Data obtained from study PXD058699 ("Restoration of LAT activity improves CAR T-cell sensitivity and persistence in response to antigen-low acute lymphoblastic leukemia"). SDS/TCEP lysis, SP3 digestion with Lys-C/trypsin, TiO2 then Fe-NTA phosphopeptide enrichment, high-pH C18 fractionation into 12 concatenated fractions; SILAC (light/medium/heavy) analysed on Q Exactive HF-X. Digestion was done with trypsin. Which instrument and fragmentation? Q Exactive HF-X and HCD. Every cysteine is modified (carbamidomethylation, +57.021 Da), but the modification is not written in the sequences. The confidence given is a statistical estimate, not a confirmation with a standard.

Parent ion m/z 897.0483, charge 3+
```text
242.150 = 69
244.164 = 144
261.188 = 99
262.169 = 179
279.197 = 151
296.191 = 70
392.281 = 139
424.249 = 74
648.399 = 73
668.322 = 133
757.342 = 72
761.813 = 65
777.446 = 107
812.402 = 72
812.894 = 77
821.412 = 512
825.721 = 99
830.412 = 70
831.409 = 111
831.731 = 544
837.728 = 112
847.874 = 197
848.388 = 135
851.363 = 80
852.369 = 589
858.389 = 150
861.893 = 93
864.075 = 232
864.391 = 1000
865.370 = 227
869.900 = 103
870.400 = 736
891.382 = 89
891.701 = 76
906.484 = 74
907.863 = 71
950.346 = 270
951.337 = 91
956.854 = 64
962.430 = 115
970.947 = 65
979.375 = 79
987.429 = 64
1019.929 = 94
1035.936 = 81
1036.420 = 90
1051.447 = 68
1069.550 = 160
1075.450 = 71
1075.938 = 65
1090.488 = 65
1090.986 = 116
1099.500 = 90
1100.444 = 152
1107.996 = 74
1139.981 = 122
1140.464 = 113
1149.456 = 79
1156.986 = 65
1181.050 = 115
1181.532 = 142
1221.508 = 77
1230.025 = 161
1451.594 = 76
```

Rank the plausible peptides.
K[+4.0251]YQEDS[+79.9663]DPER[+6.0201]S[+79.9663]DYEEQQLQK[+4.0251] (99%)

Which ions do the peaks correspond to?
279.197 → y2
392.281 → y3
648.399 → y5
777.446 → y6
906.484 → y7
1069.550 → y8
870.400 → y13++
296.191 → b2
424.249 → b3
668.322 → b5
950.346 → b7
956.854 → b14++
261.188 → y2-H2O
262.169 → y2-NH3
821.412 → y13-H3PO4++
861.893 → y13-NH3++
962.430 → y15-H3PO4++
1019.929 → y16-H3PO4++
1230.025 → y19-H3PO4++
852.369 → b7-H3PO4
761.813 → b12-H3PO4++
907.863 → b14-H3PO4++
1036.420 → b16-H3PO4++
1100.444 → b17-H3PO4++
1156.986 → b18-H3PO4++
864.391 → precursor-H3PO4+++
242.150 → int(QL)

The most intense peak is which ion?
You are looking at precursor-H3PO4+++ at m/z 864.391, which corresponds to the whole peptide after loss of phosphoric acid.